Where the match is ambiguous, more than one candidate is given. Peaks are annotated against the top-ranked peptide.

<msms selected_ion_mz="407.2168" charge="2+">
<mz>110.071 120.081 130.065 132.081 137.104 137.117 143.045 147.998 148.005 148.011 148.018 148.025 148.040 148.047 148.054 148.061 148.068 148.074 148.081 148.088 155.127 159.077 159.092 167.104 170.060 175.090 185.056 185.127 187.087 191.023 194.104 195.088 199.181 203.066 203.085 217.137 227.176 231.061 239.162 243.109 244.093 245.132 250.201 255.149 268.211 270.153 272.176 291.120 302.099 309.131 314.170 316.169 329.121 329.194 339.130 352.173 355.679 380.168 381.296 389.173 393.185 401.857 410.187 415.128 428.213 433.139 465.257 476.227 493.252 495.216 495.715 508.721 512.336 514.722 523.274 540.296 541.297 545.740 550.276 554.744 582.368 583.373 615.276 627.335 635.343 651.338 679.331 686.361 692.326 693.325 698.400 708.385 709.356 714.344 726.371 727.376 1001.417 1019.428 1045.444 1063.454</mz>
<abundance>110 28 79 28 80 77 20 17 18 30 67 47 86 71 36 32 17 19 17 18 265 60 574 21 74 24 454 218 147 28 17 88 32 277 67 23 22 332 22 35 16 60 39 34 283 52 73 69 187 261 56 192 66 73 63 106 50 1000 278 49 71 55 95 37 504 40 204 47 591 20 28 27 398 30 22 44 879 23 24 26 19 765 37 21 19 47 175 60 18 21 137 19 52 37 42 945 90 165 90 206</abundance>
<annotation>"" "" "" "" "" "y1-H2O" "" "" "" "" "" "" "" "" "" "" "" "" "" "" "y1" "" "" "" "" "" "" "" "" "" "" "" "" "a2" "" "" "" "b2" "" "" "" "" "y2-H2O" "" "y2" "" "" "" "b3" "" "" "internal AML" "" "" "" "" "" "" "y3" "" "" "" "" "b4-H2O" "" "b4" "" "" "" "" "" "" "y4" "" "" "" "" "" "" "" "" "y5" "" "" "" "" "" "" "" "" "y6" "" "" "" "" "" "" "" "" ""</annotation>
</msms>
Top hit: DDAMLLK(+8) [99%]
Molecular formula: C28[13C]6H60N6[15N]2O12S; Calculated monoisotopic mass: 812.4193 Da; Matched intensity: 26%; Taxon: Homo sapiens; Neutral mass: 812.419 Da

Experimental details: The sample under study is from Homo sapiens. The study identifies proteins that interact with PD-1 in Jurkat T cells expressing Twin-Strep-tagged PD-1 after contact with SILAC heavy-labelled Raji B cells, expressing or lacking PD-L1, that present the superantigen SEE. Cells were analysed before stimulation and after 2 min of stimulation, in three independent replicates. The protein sample was treated with trypsin for digestion. Instrument for these spectra: Orbitrap Fusion Lumos. These are deconvoluted peaks, so an ion of higher charge, the precursor included, can appear at its 1+ m/z.